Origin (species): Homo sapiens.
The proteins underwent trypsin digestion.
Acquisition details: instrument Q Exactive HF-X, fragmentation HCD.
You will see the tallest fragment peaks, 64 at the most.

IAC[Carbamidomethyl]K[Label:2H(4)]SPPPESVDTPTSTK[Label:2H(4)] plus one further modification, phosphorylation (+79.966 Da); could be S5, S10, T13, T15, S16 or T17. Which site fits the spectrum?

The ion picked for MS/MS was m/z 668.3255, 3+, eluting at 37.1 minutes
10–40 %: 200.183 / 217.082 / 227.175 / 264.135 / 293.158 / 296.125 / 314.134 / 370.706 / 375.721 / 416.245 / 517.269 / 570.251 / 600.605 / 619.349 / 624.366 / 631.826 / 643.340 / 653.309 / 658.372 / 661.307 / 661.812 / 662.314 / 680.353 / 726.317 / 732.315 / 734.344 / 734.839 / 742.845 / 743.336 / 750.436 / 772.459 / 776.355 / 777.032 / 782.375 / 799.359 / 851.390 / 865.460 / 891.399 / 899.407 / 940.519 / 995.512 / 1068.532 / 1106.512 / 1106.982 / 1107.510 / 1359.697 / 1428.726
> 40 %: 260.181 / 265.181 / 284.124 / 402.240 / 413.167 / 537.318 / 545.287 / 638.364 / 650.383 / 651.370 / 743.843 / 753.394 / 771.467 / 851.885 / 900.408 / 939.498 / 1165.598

The peptide is IAC[Carbamidomethyl]K[Label:2H(4)]S[Phospho]PPPESVDTPTSTK[Label:2H(4)], with the modification on S5. Putting the modification on S5 matches y9 at 939.498, y11 at 1165.598 and y13 at 1359.697; putting it on S10 does not. S5 accounts for y6 at 638.364, y7 at 753.394 and y9 at 939.498, which T13 cannot do. The site that agrees with y5 at 537.318, y7 at 753.394 and y9 at 939.498 is S5 and not T15.

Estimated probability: 99%
Fragment assignments: 753.394 y7 | 939.498 y9 | 537.318 y5 | 638.364 y6 | 1165.598 y11 | 370.706 b7-H3PO4^2 | 1359.697 y13 | 1428.726 y14-H3PO4 | 680.353 y13^2 | 631.826 y12^2 | 314.134 b5-NH3^2 | 1068.532 y10